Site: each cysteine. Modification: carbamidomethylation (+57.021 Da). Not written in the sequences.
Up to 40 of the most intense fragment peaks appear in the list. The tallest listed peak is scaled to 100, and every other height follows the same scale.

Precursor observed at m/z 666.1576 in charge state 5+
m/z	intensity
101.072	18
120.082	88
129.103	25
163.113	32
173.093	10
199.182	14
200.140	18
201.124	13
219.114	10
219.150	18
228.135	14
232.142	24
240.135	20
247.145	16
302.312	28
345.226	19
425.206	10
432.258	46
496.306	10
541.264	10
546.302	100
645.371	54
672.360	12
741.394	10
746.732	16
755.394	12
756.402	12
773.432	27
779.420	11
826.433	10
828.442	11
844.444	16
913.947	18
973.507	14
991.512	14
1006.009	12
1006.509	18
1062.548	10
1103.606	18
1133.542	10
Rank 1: EKDVSLTAFVLIALHEAKDICEAQVNSLGR, probability 99%
PTMs: only the fixed ones | Chemical formula: C145H240N40O47S | Calculated monoisotopic mass: 3325.7340 Da | Precursor error: +5.3 ppm | Explained intensity: 81%
Fragment annotation:
- 101.07: imm(Q)
- 120.08: imm(F)
- 173.09: int(TA)
- 200.14: int(AK)
- 201.12: int(SL)
- 219.11: int(AF)
- 219.15: int(FV-28)
- 228.14: int(QV)
- 232.14: y2
- 240.14: b2-18
- 247.15: int(FV)
- 345.23: y3
- 432.26: y4
- 541.26: b5-18
- 546.30: y5
- 645.37: y6
- 672.36: b6
- 755.39: b7-18
- 756.40: y7-17
- 773.43: y7
- 779.42: y21^3
- 826.43: b8-18
- 828.44: b22^3
- 844.44: b8
- 913.95: y16^2
- 973.51: y9
- 991.51: b9
- 1006.01: y18^2
- 1006.51: y18^2 isotope
- 1062.55: y19^2
- 1133.54: y10

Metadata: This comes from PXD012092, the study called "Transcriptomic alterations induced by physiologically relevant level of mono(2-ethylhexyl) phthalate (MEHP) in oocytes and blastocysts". Organism: Bos taurus. The proteins had been digested by trypsin. MS/MS acquired on Q Exactive.